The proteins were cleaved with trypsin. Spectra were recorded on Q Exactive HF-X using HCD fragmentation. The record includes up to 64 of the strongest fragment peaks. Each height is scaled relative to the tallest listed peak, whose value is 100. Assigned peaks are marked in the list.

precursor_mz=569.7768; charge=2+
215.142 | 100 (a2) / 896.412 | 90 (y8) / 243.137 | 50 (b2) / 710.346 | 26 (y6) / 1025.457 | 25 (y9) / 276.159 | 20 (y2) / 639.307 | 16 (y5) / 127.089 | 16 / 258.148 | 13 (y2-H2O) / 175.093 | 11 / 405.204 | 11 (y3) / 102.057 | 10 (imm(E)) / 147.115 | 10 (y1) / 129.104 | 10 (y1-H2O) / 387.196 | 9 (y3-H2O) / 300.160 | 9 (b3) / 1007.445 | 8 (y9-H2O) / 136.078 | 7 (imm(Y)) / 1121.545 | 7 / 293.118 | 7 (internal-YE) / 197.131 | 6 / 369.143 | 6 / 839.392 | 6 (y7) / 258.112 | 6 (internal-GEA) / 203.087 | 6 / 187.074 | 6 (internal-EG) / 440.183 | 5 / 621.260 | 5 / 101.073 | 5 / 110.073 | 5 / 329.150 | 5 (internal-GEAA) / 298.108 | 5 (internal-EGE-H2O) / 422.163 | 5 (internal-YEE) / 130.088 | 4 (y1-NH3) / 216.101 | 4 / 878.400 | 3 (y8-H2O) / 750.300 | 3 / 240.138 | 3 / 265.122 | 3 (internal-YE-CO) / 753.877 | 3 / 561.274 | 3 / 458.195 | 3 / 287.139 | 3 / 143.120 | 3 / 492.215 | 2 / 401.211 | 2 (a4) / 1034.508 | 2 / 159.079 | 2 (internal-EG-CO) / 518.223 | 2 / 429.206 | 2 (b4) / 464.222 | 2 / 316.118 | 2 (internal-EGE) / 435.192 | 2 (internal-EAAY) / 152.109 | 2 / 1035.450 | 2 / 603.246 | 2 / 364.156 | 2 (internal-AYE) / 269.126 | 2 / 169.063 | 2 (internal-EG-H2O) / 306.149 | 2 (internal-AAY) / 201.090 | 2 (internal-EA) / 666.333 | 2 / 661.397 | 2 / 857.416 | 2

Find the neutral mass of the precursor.
1137.539 Da. Working: subtract the proton mass 1.00728 from the m/z, then multiply by 2.

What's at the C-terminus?
K, that is, lysine.

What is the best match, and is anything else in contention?
LEGEAAYEEK (firm)

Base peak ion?
m/z 215.142 corresponds to a2, i.e. the first 2 residues (LE), charge 1+, minus CO.